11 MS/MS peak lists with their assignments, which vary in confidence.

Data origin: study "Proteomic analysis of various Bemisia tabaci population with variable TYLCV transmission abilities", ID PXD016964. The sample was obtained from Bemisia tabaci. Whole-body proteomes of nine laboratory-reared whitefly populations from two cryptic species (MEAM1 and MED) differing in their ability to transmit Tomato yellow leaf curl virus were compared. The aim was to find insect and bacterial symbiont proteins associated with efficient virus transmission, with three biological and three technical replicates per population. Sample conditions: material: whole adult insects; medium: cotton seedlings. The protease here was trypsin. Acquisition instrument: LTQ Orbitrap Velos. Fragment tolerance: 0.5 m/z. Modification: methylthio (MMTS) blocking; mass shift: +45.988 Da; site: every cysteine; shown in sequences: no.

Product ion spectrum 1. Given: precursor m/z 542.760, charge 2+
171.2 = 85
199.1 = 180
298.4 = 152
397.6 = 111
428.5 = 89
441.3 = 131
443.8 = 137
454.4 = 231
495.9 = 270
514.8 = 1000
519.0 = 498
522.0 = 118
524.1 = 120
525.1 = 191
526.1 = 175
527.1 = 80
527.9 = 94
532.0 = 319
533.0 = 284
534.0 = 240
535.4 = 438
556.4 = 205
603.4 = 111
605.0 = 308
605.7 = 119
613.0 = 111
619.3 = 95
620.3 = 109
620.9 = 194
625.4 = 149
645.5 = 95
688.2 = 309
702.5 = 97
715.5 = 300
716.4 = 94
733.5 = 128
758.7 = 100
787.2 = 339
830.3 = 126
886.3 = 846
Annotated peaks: a_2 171.2 | b_2 199.1 | y_7++ 443.8 | y_4 525.1 | y_5 688.2 | y_6 787.2 | y_7 886.3
Interpretation: VVVVYNCDK (prob. 70%)

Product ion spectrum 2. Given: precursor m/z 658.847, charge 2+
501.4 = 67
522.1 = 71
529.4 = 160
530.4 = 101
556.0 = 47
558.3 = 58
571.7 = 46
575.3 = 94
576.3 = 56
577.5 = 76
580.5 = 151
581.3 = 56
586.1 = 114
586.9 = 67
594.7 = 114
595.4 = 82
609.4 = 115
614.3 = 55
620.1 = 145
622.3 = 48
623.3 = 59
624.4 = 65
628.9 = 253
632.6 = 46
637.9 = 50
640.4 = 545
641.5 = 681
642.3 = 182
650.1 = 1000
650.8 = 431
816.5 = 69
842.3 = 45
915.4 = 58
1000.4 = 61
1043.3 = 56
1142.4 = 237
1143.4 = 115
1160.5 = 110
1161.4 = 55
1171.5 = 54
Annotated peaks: y_4-NH3 558.3 | y_4 575.3 | y_9-H2O++ 586.1 | y_9++ 594.7 | precursor-H2O++ 650.1 | precursor-NH3++ 650.8 | y_7-NH3 915.4 | b_9 1142.4 | b_9 isotope 1143.4 | y_9-NH3 1171.5
Interpretation: KQQNNEMLRR (prob. 70%)

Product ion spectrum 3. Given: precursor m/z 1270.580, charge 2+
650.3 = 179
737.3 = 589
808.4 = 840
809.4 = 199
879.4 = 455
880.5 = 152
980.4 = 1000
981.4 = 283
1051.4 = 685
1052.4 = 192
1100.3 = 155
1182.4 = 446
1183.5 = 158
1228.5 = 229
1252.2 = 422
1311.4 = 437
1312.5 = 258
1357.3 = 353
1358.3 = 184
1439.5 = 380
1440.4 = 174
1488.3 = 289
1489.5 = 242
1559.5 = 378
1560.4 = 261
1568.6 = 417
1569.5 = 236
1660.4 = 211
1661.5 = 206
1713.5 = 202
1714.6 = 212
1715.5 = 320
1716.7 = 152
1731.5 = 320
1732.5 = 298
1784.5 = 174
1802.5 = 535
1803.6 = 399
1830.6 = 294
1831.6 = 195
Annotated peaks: no ion series assigned
Interpretation: none found

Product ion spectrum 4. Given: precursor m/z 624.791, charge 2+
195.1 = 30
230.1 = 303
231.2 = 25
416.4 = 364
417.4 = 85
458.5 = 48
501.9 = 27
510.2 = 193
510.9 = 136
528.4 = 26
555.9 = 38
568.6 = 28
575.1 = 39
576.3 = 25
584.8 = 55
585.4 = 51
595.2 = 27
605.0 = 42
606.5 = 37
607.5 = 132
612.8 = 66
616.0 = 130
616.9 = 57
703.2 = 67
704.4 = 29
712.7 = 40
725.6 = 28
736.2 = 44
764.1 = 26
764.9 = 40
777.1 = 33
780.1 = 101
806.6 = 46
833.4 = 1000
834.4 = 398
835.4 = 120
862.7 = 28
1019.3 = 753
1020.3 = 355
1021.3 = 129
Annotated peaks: b_2 230.1 | b_3 416.4 | y_4 458.5 | y_8++ 510.2 | y_5 607.5 | precursor-H2O++ 616.0 | y_6 736.2 | y_7 833.4 | y_7 isotope 834.4 | y_8 1019.3 | y_8 isotope 1020.3
Interpretation: TQWPECPTIK (prob. 90%)
Chemical formula: C55H85N13O16S2
Monoisotopic mass: 1247.5679 Da
Bond coverage: 5 of 9
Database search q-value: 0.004

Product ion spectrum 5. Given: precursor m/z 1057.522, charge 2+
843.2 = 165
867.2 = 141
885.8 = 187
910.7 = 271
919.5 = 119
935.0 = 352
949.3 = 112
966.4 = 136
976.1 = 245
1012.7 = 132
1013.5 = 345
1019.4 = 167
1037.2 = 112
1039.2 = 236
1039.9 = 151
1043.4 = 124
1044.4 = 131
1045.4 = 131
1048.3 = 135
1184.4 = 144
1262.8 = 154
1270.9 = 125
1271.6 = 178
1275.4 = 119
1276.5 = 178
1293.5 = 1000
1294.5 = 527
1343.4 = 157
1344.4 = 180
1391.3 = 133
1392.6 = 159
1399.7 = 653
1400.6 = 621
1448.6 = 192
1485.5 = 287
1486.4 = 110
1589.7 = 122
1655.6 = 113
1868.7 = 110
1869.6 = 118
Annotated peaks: no ion series assigned
Interpretation: none found

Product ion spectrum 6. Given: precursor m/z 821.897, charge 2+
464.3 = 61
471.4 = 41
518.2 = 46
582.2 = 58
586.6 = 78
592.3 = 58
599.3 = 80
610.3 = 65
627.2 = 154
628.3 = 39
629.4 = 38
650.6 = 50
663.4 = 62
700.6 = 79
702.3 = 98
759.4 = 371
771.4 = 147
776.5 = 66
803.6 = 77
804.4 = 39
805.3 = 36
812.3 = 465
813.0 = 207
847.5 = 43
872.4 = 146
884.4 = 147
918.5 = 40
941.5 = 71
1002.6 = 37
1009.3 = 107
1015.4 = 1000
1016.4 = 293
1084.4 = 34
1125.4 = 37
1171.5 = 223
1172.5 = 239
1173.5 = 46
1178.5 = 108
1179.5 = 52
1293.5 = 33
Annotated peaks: y_4 518.2 | y_6 702.3 | y_7 759.4 | b_6 771.4 | precursor-H2O++ 813.0 | y_8 872.4 | b_7 884.4 | b_8 941.5 | y_9 1009.3 | b_10 1125.4 | y_10 1172.5 | y_10 isotope 1173.5
Interpretation: [Acetyl]-TVDIYHIGPSPPCR (prob. 80%)

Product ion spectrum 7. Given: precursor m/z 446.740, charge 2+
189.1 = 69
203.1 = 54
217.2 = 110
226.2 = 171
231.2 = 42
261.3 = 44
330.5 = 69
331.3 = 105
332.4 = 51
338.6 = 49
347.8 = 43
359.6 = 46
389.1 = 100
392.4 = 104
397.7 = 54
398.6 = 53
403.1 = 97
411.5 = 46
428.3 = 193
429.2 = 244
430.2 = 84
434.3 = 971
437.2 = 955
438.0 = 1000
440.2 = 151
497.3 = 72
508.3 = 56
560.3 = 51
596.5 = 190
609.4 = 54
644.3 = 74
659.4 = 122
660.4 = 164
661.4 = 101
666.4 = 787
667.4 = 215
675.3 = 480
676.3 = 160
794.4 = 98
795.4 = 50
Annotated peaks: no ion series assigned
Interpretation: no confident match

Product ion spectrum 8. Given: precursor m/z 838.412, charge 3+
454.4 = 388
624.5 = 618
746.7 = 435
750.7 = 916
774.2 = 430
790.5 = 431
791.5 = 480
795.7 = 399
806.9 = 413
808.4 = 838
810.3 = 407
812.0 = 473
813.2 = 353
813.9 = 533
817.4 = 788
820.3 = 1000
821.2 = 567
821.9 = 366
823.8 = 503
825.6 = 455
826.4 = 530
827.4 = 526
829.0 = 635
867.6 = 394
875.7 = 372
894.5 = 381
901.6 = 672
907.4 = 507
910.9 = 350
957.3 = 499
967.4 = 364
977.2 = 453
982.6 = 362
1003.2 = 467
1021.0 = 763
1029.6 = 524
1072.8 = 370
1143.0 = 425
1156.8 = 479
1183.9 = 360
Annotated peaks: no ion series assigned
Interpretation: unassigned

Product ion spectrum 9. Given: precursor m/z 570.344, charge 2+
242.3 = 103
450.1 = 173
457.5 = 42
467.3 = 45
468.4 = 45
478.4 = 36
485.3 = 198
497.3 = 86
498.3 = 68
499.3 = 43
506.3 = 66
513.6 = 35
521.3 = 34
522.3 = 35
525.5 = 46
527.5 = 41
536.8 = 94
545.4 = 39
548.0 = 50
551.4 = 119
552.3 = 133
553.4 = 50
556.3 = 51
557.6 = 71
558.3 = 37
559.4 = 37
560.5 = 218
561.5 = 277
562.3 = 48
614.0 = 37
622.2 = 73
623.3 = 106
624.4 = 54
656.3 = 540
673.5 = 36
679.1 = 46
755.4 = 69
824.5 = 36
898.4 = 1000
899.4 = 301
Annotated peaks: no ion series assigned
Interpretation: no reliable match

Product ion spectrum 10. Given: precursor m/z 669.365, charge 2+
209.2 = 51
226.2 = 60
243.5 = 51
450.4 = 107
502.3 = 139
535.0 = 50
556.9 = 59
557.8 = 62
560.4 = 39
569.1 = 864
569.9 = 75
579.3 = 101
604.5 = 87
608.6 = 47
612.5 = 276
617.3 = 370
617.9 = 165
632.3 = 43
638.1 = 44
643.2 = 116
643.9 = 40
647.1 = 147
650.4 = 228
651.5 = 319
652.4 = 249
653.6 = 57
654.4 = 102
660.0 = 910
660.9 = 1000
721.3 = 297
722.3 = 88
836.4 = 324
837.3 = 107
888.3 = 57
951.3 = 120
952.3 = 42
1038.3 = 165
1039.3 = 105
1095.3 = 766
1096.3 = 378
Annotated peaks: no ion series assigned
Interpretation: no peptide assigned

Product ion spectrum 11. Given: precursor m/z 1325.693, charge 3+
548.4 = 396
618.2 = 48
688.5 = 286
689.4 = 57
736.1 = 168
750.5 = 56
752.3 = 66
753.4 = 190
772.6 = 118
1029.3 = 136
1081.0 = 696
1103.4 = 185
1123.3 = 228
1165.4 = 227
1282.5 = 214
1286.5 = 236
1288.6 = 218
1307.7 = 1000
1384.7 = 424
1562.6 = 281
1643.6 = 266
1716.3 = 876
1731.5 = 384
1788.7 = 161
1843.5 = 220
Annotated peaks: no ion series assigned
Interpretation: unassigned